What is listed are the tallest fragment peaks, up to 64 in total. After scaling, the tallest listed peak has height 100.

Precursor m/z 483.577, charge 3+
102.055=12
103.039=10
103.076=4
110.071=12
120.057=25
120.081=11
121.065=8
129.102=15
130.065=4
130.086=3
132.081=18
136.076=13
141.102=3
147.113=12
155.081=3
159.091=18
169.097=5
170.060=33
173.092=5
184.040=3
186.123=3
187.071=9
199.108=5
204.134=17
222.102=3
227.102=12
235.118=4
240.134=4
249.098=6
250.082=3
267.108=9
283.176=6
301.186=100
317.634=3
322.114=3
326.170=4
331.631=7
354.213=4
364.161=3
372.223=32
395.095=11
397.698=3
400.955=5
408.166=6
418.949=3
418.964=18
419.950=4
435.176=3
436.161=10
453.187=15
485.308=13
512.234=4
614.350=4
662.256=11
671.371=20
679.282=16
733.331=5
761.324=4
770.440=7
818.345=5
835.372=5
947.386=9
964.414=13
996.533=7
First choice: WEHPEVGEIAPGK
ID confidence: confident
Modified residues: none
Share of listed intensity explained: 62%
Bonds covered: 9 of 12
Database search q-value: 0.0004
Protein: Slr1102 protein (slr1102, P72746)
Location: 641-653
Precursor neutral mass: 1447.709 Da
Annotated peaks: 102.055 imm E, 110.071 imm H, 129.102 y1-18, 130.086 y1-17, 141.102 int AP-28, 147.113 y1, 155.081 int PG, 159.091 imm W, 169.097 int AP, 186.123 y2-18, 187.071 int GE, 199.108 int PE-28, 204.134 y2, 227.102 int PE, 235.118 int HP, 249.098 int EH-18, 267.108 int EH, 283.176 y3-18, 301.186 y3, 326.170 int PEV, 354.213 y4-18, 364.161 int EHP, 372.223 y4, 435.176 b3-18, 453.187 b3, 485.308 y5, 512.234 int PEVGE, 614.350 y6, 671.371 y7, 679.282 b5, 770.440 y8, 835.372 b7, 964.414 b8, 996.533 y10

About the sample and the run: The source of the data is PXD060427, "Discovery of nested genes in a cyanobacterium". Sampled organism(s): Synechocystis sp. PCC 6803. High-density culture, rhamnose induction 24 h, bead lysis, DDM solubilisation, anti-FLAG M2 co-IP, FLAG peptide elution; Lys-C/trypsin digestion, StageTip cleanup; EASY-nLC 1200 C18 36 min gradient, Q Exactive HF DDA top7 HCD. Sample conditions: strain: PCC 6803 wild type; material: cells; genotype: wild type carrying rhamnose-inducible FLAG-tagged protein plasmid; medium: CD medium, high-density cultivation; time: 24 h after rhamnose induction; extract: anti-FLAG co-immunoprecipitation eluate. Protease used: trypsin. The data come from Q Exactive HF. Fragment peaks have been charge-reduced to 1+ wherever their charge could be determined.